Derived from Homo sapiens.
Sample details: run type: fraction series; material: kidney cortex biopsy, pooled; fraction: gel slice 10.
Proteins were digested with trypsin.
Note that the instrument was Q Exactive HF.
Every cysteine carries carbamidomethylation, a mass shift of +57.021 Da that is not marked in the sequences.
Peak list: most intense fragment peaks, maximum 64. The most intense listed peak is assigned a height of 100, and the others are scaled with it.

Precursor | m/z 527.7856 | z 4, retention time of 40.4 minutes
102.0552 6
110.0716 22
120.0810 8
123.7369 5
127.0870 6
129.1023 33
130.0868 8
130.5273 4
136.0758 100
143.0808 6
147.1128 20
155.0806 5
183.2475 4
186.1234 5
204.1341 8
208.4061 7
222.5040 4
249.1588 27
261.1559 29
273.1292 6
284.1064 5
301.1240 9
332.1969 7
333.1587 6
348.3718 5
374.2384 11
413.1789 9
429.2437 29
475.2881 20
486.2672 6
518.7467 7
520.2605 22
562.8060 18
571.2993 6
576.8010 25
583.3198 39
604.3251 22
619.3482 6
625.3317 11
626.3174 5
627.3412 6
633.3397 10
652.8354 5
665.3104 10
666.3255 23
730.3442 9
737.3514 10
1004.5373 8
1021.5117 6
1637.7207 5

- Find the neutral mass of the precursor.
  A neutral mass of 2107.113 Da follows from (m/z − 1.00728) × 4.

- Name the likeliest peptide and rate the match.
  STHSLVGDKNIILM[Oxidation]GPPGAGK (confident)

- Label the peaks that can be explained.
  Imm-H = 110.07 | y1-18 = 129.10 | y1-17 = 130.09 | y1 = 147.11 | y2-18 = 186.12 | y2 = 204.13 | y4 = 332.20 | b4 = 413.18 | y5 = 429.24 | b10^2+ = 520.26 | b11^2+ = 576.80 | y7 = 583.32 | b6 = 625.33 | b12^2+ = 633.34 | y8 = 730.34 | b10-18 = 1021.51

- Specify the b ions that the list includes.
  b4, b6, b10, b11 and b12.